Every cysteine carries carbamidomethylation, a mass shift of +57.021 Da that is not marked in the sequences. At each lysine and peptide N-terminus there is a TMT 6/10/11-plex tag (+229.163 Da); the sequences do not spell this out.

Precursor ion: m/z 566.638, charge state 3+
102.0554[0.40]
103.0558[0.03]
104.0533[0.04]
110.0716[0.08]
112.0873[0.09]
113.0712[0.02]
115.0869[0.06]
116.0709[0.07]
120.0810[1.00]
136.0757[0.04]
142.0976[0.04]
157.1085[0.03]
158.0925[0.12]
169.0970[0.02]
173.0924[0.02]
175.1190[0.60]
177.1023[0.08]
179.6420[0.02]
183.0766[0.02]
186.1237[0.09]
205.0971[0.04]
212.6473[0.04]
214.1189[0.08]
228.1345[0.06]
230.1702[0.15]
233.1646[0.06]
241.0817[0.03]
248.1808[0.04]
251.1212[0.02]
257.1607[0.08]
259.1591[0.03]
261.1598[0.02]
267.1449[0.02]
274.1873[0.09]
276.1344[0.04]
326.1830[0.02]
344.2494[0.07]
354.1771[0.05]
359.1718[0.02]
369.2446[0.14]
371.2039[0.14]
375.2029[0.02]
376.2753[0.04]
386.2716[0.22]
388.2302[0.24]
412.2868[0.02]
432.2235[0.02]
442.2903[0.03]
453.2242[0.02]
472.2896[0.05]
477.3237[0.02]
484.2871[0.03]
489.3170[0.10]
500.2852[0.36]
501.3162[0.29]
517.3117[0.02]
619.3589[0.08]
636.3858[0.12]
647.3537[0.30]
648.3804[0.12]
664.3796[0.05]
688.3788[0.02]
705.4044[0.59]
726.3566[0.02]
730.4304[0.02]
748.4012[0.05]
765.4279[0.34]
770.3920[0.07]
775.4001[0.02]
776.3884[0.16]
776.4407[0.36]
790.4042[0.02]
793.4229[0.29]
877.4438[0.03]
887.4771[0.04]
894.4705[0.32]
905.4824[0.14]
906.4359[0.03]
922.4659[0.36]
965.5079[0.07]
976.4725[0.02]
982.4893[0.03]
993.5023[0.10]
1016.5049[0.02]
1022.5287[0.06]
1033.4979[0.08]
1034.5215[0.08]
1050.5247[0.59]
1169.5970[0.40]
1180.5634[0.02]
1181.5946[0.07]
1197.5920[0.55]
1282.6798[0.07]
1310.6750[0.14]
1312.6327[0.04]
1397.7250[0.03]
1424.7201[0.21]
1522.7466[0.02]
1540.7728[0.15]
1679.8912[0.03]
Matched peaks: 175.1190 (y1 +R) | 274.1873 (y2 +V) | 388.2302 (y3 +N) | 501.3162 (y4 +I) | 648.3804 (y5 +F) | 705.4044 (y6 +G) | 776.4407 (y7 +A) | 905.4824 (y8 +E) | 1034.5215 (y9 +E) | 1181.5946 (y10 +F) | 1312.6327 (y11 +M) | 386.2716 (b1 +R) | 517.3117 (b2 +M) | 259.1591 (b2++) | 664.3796 (b3 +F) | 793.4229 (b4 +E) | 922.4659 (b5 +E) | 993.5023 (b6 +A) | 1050.5247 (b7 +G) | 1197.5920 (b8 +F) | 1310.6750 (b9 +I) | 1424.7201 (b10 +N) | 157.1085 (y1-H2O) | 158.0925 (y1-NH3) | 257.1607 (y2-NH3) | 371.2039 (y3-NH3) | 484.2871 (y4-NH3) | 688.3788 (y6-NH3) | 887.4771 (y8-H2O) | 500.2852 (b2-NH3) | 647.3537 (b3-NH3) | 776.3884 (b4-NH3) | 453.2242 (b5-NH3++) | 976.4725 (b6-NH3) | 1033.4979 (b7-NH3) | 1180.5634 (b8-NH3) | 489.3170 (a2) | 636.3858 (a3) | 765.4279 (a4) | 894.4705 (a5) | 965.5079 (a6) | 1022.5287 (a7) | 1169.5970 (a8) | 1282.6798 (a9) | 177.1023 (GF-CO internal) | 186.1237 (NV-CO internal) | 205.0971 (GF internal) | 214.1189 (NV internal) | 228.1345 (IN internal) | 233.1646 (FI-CO internal) | 261.1598 (FI internal) | 276.1344 (AGF internal) | 375.2029 (FIN internal) | 432.2235 (GFIN internal) | 102.0554 (immonium E) | 104.0533 (immonium M) | 112.0873 (immonium R-NH3) | 120.0810 (immonium F) | 230.1702 (cleaved tag)
Candidate sequences:
- RMFEEAGFINVR (confidence 0.99)
Elemental formula: C73[13C]4H121N20[15N]O20S
Explained intensity: 86%
Bonds covered: 11 of 11
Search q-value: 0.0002
From protein: Demethylmenaquinone methyltransferase (menG, P67061)
Observed mass: 1696.892 Da
Residues whose order the peaks leave open: none

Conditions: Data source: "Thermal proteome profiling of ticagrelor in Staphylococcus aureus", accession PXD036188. Source species: Staphylococcus aureus. Sample details: tmt mix: ticagrelor doses and temperatures (2D thermal proteome profiling). Protein cleavage by trypsin. Data were collected on Q Exactive.